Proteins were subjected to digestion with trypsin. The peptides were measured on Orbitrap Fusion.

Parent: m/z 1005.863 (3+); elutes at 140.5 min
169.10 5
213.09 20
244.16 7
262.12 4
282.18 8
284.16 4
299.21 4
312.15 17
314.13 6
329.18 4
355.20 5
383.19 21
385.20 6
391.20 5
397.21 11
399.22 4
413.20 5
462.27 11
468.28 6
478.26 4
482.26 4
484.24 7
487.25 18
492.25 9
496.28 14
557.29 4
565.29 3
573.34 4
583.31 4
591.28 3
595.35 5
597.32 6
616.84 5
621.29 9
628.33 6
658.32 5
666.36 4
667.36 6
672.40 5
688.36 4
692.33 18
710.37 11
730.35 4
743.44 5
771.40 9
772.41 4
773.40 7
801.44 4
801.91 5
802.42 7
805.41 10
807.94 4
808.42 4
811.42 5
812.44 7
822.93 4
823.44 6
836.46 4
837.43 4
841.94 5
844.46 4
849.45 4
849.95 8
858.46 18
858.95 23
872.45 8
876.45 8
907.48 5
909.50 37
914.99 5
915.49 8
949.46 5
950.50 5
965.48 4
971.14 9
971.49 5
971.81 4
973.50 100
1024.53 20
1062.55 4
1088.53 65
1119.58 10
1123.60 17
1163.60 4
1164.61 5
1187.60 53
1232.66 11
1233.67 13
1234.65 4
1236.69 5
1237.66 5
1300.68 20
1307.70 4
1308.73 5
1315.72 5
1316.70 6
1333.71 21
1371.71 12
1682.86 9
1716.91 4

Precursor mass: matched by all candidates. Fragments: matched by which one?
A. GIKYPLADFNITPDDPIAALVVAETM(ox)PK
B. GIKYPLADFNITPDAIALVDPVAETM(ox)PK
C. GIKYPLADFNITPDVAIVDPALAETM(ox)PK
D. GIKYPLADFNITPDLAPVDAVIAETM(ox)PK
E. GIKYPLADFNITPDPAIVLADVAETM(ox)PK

Result: C, GIKYPLADFNITPDVAIVDPALAETM(ox)PK.

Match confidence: 99%
Annotation: 169.10 PA internal; 213.09 PD internal; 244.16 y(2); 262.12 FN internal; 282.18 b(3)-NH3; 299.21 b(3); 312.15 PDV internal; 314.13 TPD internal; 329.18 NIT internal; 383.19 PDVA internal; 385.20 ALAE internal; 391.20 y(3); 397.21 PLAD internal; 399.22 DVAI internal; 413.20 TPDV internal; 462.27 b(4); 482.26 PALAE internal; 487.25 y(9)^2+; 492.25 y(4); 496.28 PDVAI internal; 557.29 y(5)-CH4SO; 583.31 PALAET internal; 595.35 PDVAIV internal; 616.84 b(11)^2+; 621.29 y(5); 628.33 y(6)-CH4SO; 658.32 PLADFN internal; 667.36 b(12)^2+; 672.40 b(6); 692.33 y(6); 743.44 b(7); 773.40 b(14)^2+; 805.41 y(7); 822.93 b(15)^2+; 823.44 b(15)^2+ M+1; 841.94 y(16)^2+; 849.45 b(16)-H2O^2+; 849.95 b(16)-NH3^2+; 858.46 b(8); 876.45 y(8); 909.50 y(9)-CH4SO; 914.99 b(17)^2+; 915.49 b(17)^2+ M+1; 973.50 y(9); 1024.53 y(10)-CH4SO; 1088.53 y(10); 1119.58 b(10); 1123.60 y(11)-CH4SO; 1163.60 y(22)-H2O^2+; 1187.60 y(11); 1232.66 b(11); 1233.67 b(11) M+1; 1236.69 y(12)-CH4SO; 1300.68 y(12); 1315.72 b(12)-H2O; 1316.70 b(12)-NH3; 1333.71 b(12); 1371.71 y(13); 1682.86 y(16)